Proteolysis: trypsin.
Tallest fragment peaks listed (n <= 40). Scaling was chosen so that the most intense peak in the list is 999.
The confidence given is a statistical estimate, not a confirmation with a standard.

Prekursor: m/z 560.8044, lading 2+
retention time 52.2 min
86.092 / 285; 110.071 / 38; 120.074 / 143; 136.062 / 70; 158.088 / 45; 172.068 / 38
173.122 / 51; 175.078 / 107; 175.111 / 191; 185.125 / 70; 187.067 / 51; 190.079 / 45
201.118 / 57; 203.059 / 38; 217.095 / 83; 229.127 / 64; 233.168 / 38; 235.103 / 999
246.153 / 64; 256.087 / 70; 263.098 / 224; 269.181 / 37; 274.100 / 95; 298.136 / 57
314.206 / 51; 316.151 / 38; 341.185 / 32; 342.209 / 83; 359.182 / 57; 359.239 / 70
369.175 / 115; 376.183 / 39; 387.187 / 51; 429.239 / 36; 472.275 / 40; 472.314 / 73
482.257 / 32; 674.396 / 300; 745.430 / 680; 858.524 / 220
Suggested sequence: DFIADSILAR
Assignment confidence: 0.99
Modified residues: none | Calculated monoisotopic mass: 1119.5924 Da | Explained intensity: 74% | Measured neutral mass: 1119.594 Da | Order not fixed by the main ion series: D1-F2, D5-S6
Peak labels: 235.103 (a_2+), 745.430 (y_7+), 674.396 (y_6+), 263.098 (b_2+), 858.524 (y_8+), 175.111 (y_1+), 274.100 (int ADS), 342.209 (y_3-NH3+), 472.314 (y_4+), 359.239 (y_3+), 185.125 (int IA), 256.087 (int ADS-H2O), 229.127 (y_2-NH3+), 246.153 (y_2+), 201.118 (int SI), 298.136 (int DSI-H2O), 187.067 (int AD), 314.206 (int SIL), 387.187 (int IADS), 158.088 (y_1-NH3+), 376.183 (b_3+), 316.151 (int DSI)